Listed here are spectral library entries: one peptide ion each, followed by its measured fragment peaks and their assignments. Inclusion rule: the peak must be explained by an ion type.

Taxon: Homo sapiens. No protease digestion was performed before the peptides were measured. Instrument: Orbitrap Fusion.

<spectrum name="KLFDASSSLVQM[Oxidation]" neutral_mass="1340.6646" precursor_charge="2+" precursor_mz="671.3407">
<mz_array>166.053 276.101 277.085 294.112 389.255 393.180 575.319 662.829 767.358 818.404 836.414 921.501 931.487 949.499 1030.552 1048.567 1176.625 1341.670</mz_array>
<intensity_array>6 6 6 8 1 2 2 1 1 2 4 1 2 10 1 20 11 100</intensity_array>
<assignment>"y1" "y2-H2O" "y2-NH3" "y2" "b3" "y3" "b5" "parent-NH3^2" "y7" "b8-H2O" "b8" "a9" "b9-H2O" "b9" "b10-H2O" "b10" "b11" "parent"</assignment>
</spectrum>
Confidence in the match: 0.99